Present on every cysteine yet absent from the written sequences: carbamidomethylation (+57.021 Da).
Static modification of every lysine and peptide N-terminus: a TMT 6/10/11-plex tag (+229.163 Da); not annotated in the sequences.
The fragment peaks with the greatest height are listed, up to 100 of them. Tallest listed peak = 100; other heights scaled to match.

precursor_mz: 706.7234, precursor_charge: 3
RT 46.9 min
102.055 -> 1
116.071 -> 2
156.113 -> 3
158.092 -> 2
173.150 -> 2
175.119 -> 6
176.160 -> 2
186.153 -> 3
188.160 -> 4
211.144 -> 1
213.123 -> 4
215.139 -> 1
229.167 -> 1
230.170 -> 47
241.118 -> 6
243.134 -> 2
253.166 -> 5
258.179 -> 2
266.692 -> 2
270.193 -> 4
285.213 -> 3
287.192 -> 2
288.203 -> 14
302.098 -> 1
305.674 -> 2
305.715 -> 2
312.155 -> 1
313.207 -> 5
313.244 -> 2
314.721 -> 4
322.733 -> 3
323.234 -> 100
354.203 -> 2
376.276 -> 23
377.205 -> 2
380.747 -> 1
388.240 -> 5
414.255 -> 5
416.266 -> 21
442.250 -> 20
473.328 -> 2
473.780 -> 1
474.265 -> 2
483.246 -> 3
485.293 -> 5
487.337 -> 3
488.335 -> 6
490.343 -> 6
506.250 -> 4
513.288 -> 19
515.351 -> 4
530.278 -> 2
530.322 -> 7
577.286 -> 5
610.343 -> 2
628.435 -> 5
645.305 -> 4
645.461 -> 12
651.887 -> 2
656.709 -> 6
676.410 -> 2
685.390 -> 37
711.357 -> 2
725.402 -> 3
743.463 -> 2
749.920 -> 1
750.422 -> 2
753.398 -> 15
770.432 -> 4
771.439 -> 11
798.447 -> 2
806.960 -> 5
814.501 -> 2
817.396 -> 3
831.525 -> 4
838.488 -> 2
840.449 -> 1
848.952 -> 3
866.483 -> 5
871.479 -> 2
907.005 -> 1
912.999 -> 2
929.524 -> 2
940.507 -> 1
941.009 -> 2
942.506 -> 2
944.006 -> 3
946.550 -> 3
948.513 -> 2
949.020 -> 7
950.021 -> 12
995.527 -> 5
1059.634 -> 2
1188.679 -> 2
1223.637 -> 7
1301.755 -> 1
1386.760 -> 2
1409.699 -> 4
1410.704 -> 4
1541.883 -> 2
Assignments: y1 +K at 376.276, y2^2 +R at 266.692, y3 +L at 645.461, y3^2 at 323.234, y4^2 +D at 380.747, y5 +A at 831.525, y5^2 at 416.266, y6 +D at 946.550, y6^2 at 473.780, y7 +L at 1059.634, y7^2 at 530.322, y8 +E at 1188.679, y9 +I at 1301.755, y11 +PE(me) at 1541.883, y11^2 at 771.439, y12^2 +A at 806.960, y13^2 +E at 871.479, b1 +M(ox) at 377.205, b2 +E at 506.250, b3 +A at 577.286, b5 +PE(me) at 817.396, y2-NH3 at 515.351, y2-NH3^2 at 258.179, y3-NH3 at 628.435, y3-NH3^2 at 314.721, y4-NH3 at 743.463, y5-NH3 at 814.501, y6-NH3 at 929.524, y12-NH3^2 at 798.447, b2-CH4SO at 442.250, b3-CH4SO at 513.288, b4-CH4SO at 610.343, b5-CH4SO at 753.398, b6-CH4SO at 866.483, b7-CH4SO at 995.527, b9-CH4SO at 1223.637, b11-CH4SO at 1409.699, prec-CH4SO^3 at 685.390, PE(me)-CO internal at 213.123, IE-CO internal at 215.139, PE(me) internal at 241.118, IE internal at 243.134, LR internal at 270.193, DAD internal at 302.098, APE(me) internal at 312.155, PE(me)I internal at 354.203, PE(me)IE internal at 483.246, PE(me)IELD internal at 711.357, E immonium at 102.055, whole tag at 230.170, b11-CH4SO M+1 at 1410.704
What it could be:
1) M(ox)EAPE(me)IELDADLRK, probability 0.90
PTMs: oxidation on M1 and methylation on E5
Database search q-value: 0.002
Protein: Titin (Ttn, A2ASS6)
Residues: 26891-26904
Species: Mus musculus
Observed mass: 2117.148 Da
Residues whose order the peaks leave open: P4-E5

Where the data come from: The sample analysed here came from Mus musculus. Recorded for this sample: strain: C57BL/6 background; material: tibialis anterior muscle; health: mixed: healthy and Duchenne muscular dystrophy models; time: 16 weeks of age; multiplexed genotypes: wild type, mdx, mdx52 (3 mice each); fraction: IEF fraction 36. For digestion, trypsin was used. The fragmentation method was HCD, and the measurements were made on Q Exactive.